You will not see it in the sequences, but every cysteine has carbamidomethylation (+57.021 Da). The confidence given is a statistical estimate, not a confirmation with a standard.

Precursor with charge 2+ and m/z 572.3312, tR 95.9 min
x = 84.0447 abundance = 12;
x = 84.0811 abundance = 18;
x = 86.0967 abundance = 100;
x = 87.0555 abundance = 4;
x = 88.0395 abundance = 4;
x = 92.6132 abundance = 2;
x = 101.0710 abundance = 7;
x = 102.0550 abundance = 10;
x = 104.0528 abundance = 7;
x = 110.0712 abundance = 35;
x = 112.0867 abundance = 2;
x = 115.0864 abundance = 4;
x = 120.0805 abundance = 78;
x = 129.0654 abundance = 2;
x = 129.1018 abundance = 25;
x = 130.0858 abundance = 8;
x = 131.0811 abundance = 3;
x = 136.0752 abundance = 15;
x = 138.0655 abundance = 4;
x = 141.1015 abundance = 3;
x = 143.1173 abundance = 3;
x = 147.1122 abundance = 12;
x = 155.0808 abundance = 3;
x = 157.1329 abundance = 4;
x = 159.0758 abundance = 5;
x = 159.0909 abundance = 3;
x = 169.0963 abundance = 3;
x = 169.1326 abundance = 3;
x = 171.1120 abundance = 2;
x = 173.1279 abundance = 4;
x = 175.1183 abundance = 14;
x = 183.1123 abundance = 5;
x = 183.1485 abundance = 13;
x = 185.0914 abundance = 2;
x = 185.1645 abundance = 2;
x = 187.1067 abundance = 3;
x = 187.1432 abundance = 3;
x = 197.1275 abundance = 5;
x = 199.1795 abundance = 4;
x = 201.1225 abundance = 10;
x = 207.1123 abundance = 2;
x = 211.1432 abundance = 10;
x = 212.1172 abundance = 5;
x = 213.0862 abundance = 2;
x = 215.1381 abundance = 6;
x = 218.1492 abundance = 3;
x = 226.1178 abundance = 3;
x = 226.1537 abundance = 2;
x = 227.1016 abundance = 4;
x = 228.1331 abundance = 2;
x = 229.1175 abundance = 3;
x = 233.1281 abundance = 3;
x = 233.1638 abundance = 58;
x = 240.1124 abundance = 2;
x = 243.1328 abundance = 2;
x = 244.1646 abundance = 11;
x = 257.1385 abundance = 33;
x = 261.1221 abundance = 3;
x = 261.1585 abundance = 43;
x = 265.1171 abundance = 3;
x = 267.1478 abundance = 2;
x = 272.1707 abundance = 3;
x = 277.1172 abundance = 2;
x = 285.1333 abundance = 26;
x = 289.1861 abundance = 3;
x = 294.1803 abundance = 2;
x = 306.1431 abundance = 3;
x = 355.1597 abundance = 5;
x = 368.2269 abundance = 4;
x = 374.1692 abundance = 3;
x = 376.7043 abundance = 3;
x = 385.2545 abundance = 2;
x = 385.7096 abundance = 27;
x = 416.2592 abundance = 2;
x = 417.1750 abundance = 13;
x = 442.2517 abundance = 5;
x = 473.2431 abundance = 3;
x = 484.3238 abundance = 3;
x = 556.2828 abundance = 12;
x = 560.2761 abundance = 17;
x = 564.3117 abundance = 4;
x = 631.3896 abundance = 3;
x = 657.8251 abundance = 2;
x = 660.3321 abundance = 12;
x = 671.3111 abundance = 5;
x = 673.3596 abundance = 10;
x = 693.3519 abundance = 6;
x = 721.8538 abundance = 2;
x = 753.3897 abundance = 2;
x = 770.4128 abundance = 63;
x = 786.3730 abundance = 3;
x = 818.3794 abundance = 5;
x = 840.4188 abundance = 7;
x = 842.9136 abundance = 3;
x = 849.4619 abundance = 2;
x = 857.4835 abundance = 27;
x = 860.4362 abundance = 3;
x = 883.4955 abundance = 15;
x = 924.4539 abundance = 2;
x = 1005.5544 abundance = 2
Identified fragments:
- 175.1183: y1
- 272.1707: y2
- 473.2431: y4
- 560.2761: y5
- 673.3596: y6
- 770.4128: y7
- 385.7096: y7++
- 883.4955: y8
- 442.2517: y8++
- 261.1585: b2
- 753.3897: y7-NH3
- 376.7043: y7-H2O++
- 233.1638: a2
- 173.1279: int. LS-CO
- 183.1123: int. LS-H2O
- 183.1485: int. LP-CO
- 185.0914: int. SP
- 201.1225: int. LS
- 211.1432: int. LP
- 86.0967: imm. L/I
- 87.0555: imm. N
- 112.0867: imm. R-NH3
- 120.0805: imm. F
Best hit: FILPLSNSPR
Est. probability: 99%
Modified residues: none; Calculated mass: 1142.6448 Da; Mass error: +2.7 ppm; Explained intensity: 51%; Taxon: Sparus aurata
Probably co-isolated: TGFFEFQAAK, charge 2, m/z 573.29; its peaks: y1 147.1122, b2 159.0758, y2 218.1492, y3 289.1861, b3 306.1431, y5 564.3117, y6 693.3519, y7 840.4188

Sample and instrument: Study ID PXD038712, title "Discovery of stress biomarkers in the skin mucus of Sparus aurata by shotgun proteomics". Organism of origin: Sparus aurata. Conditions of this sample: material: skin mucus; treatment: hypoxia. Proteins were subjected to digestion with trypsin. The peptides were measured on Q Exactive.